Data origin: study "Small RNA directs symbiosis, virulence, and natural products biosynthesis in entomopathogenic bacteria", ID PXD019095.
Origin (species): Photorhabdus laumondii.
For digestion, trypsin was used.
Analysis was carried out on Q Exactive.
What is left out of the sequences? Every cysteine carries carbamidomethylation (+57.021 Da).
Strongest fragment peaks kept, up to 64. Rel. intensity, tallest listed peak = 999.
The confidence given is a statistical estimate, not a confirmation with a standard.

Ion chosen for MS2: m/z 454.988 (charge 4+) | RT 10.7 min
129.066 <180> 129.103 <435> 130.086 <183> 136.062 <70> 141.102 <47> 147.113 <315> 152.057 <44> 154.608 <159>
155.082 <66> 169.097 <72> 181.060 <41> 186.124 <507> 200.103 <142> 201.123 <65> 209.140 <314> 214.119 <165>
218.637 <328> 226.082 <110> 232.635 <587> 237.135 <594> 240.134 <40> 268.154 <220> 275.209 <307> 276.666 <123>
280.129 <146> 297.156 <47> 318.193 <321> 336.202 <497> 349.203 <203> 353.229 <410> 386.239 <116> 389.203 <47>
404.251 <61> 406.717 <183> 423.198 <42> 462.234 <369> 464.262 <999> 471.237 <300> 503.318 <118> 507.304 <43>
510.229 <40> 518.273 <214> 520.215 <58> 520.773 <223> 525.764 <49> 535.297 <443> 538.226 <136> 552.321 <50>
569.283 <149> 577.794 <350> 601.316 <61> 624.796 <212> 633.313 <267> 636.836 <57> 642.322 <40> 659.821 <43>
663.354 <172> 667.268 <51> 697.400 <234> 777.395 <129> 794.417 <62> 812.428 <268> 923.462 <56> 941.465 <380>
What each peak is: 147.113 = y1, 275.209 = y2, 404.251 = y3, 503.318 = y4, 697.400 = y6, 349.203 = y6++, 812.428 = y7, 406.717 = y7++, 941.465 = y8, 471.237 = y8++, 520.773 = y9++, 577.794 = y10++, 237.135 = b2, 336.202 = b3, 464.262 = b4, 232.635 = b4++, 535.297 = b5, 268.154 = b5++, 663.354 = b6, 777.395 = b7, 389.203 = b7++, 129.103 = y1-H2O, 130.086 = y1-NH3, 386.239 = y3-H2O, 794.417 = y7-H2O, 923.462 = y8-H2O, 462.234 = y8-H2O++, 569.283 = y10-NH3++, 633.313 = y11-NH3++, 318.193 = b3-H2O, 518.273 = b5-NH3, 209.140 = a2, 507.304 = a5, 186.124 = int NV-CO, 200.103 = int QA, 214.119 = int NV, 423.198 = int GHVE
Candidate: HVVQAQNVEDGHVEKK
P(correct): 99%
Explained intensity: 78%
Bond coverage: 13 of 15
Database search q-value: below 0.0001
From protein: Uncharacterized protein (GPY51_04280, A0A6L9JJL7)
Species: Photorhabdus laumondii